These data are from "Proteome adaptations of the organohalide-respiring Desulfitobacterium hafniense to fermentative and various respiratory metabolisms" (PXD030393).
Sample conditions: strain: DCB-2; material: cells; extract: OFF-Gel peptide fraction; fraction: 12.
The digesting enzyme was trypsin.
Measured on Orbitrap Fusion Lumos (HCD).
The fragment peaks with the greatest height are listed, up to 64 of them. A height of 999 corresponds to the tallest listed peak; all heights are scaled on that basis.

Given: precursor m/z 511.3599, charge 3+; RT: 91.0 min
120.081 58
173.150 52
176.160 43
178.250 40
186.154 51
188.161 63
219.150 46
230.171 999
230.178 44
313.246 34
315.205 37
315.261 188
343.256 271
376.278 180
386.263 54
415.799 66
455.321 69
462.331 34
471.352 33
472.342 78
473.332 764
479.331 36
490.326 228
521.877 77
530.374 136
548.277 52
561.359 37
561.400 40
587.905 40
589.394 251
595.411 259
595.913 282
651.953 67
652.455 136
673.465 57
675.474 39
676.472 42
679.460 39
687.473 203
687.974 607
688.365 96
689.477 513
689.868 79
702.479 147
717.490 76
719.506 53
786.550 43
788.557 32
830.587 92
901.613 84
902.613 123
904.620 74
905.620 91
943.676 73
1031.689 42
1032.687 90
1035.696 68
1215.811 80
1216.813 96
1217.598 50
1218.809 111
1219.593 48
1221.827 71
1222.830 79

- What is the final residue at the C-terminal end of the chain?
  Residue: lysine (K).

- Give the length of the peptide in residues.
  Residues: 7.

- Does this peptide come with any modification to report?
  Yes. Present: a TMT 6/10/11-plex tag on the N-terminus, a TMT 6/10/11-plex tag on K5 and a TMT 6/10/11-plex tag on K7.

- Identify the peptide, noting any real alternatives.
  [TMT6plex]-IFVIK[TMT6plex]PK[TMT6plex] (very strong)

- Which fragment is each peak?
  376.278	y1
473.332	y2
830.587	y3
415.799	y3++
943.676	y4
472.342	y4++
521.877	y5++
595.411	y6++
343.256	b1
490.326	b2
589.394	b3
702.479	b4
530.374	b5++
455.321	y2-H2O
315.261	a1
462.331	a2
561.400	a3
717.490	int(FVIK[TMT6plex])
120.081	imm F
230.171	intact tag
595.913	y6++ 13C

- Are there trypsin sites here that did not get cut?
  Count: 0.